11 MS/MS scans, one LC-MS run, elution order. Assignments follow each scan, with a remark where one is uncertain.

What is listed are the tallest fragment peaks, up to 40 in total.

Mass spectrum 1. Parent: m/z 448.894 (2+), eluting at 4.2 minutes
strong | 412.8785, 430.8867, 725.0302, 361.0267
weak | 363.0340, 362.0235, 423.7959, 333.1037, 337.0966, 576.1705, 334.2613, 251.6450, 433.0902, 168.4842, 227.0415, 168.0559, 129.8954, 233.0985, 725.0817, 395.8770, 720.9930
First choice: none found
Precursor neutral mass: 895.773 Da

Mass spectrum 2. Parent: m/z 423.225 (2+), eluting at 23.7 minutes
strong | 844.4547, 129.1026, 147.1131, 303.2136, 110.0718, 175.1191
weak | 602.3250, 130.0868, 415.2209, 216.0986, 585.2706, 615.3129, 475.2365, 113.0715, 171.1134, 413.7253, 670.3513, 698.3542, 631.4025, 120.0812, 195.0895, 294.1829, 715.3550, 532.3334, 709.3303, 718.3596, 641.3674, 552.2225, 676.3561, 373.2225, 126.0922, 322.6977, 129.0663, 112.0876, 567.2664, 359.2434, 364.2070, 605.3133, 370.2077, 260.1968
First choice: no reliable match
Precursor neutral mass: 844.435 Da

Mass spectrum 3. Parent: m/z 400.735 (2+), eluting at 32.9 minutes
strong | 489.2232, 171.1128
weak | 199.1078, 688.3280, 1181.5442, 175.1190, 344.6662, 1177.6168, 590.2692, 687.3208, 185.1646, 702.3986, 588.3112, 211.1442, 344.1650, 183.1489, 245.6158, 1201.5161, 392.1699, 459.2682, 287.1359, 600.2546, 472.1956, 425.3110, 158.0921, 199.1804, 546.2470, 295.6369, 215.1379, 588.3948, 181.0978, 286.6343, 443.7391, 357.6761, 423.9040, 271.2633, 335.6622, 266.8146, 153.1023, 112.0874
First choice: no reliable match
Precursor neutral mass: 799.455 Da

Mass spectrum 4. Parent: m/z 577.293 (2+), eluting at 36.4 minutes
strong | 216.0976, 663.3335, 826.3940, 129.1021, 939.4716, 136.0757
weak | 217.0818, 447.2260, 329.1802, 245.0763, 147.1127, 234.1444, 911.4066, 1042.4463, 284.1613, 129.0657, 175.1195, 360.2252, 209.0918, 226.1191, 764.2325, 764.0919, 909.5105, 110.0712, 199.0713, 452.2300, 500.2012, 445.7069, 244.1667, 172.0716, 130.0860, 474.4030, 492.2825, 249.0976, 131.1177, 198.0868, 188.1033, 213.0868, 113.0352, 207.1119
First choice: unassigned
Precursor neutral mass: 1152.571 Da

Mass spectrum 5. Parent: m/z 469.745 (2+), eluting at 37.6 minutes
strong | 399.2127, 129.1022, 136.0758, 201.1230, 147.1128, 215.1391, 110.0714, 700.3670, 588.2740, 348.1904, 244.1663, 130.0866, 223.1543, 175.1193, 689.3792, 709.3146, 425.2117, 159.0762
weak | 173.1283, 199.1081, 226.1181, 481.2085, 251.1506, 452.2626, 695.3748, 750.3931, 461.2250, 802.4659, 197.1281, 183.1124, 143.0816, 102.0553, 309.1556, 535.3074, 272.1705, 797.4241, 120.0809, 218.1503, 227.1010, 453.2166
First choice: no reliable match
Precursor neutral mass: 937.475 Da

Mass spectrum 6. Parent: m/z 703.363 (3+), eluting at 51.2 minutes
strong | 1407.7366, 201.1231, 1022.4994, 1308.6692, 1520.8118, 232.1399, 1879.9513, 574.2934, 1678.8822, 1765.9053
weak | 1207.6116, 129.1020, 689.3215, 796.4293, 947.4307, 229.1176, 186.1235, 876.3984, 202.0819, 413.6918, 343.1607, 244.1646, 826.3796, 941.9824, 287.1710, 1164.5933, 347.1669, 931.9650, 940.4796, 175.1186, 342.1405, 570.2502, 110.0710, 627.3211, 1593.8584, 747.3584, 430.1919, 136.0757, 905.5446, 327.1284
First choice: AGDSKELSLFELNLETWR, possible / LSLSQRQGGSQTGSSGRM[+15.9949]VR, unlikely
Precursor neutral mass: 2107.067 Da
Fragment assignments, assuming the first:
y1	175.1186
y9	1207.6116
y11	1407.7366
y12	1520.8118
b6-H2O	570.2502

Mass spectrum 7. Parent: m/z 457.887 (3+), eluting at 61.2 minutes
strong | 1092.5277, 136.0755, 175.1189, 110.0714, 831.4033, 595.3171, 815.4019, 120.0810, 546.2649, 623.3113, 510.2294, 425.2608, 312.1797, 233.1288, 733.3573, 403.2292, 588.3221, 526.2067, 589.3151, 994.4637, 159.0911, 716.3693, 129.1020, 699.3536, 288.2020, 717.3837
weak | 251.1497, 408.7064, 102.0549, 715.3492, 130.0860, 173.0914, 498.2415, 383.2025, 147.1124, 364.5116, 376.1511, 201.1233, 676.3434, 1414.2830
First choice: HLDC[+57.0215]IGSWVER, confident
Protein match: Coiled-coil domain-containing protein lobo (lobo, Q4V516) | Precursor neutral mass: 1370.639 Da
Fragment assignments:
y1	175.1189
y3	403.2292
y5	676.3434
y6	733.3573
b2	251.1497
b4	526.2067
y6-H2O	715.3492
imm. E	102.0549
imm. H	110.0714
imm. W	159.0911
Likely interfering peptide: AETHALLPYDQYLHR (4+), giving y2 312.1797, y3 425.2608, b5 510.2294, y4 588.3221, b6 623.3113, y6 831.4033

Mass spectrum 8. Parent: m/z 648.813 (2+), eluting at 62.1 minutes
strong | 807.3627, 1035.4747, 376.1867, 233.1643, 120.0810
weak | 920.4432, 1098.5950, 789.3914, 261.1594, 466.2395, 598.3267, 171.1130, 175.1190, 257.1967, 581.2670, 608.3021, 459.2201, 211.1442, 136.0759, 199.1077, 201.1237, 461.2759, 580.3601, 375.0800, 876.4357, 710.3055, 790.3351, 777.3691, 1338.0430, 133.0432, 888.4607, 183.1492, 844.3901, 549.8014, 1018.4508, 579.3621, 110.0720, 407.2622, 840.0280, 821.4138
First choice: no peptide assigned
Precursor neutral mass: 1295.611 Da
Several fragments fit a peptide of similar m/z: FIDLPEDQYR (2+), giving y1 175.1190, b2 261.1594, b3 376.1867, y3 466.2395, y4 581.2670, y5 710.3055, y6 807.3627, y7 920.4432, y8 1035.4747

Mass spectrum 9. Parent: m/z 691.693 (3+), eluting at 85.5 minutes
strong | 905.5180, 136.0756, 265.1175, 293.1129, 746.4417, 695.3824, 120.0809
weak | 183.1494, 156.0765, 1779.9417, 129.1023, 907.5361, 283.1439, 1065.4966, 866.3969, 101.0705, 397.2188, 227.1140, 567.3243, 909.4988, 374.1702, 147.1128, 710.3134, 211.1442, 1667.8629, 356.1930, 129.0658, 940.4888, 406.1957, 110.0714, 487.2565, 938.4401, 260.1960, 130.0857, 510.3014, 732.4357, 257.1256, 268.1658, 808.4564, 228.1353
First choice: unknown
Precursor neutral mass: 2072.057 Da

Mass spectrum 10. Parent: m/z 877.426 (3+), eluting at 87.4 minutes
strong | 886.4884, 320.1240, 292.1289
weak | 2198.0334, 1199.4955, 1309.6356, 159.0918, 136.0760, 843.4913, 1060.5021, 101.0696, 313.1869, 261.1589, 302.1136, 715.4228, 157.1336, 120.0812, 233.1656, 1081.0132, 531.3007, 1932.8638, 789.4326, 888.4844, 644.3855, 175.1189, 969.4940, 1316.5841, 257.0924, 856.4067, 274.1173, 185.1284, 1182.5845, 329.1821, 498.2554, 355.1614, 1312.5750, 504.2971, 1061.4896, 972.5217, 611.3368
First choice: no confident match
Precursor neutral mass: 2629.256 Da

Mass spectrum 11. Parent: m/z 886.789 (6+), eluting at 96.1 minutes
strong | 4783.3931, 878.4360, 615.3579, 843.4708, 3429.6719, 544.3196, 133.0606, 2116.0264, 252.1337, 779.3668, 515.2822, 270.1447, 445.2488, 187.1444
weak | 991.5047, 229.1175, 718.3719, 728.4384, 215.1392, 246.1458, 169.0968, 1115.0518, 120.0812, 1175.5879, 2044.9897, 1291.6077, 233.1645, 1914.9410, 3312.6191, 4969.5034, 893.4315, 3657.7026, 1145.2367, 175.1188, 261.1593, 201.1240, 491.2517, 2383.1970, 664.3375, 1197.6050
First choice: not identified
Precursor neutral mass: 5314.690 Da
Several fragments fit a peptide of similar m/z: IFETINPTTAEVIAEIQC[+57.0215]ADKEDIDIAVQAAR (4+), giving y1 175.1188, b2 261.1593, y4 445.2488, b4 491.2517, y5 544.3196, y6 615.3579, b6 718.3719, y7 728.4384, y8 843.4708, y18 2044.9897, y19 2116.0264

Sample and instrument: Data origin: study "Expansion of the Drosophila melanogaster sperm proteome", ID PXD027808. The sample originates from Drosophila melanogaster. Recorded for this sample: strain: w1118; material: sperm from seminal vesicles; time: 7 days old; medium: cornmeal medium. Proteins were cut into peptides with trypsin. These spectra were measured on Q Exactive.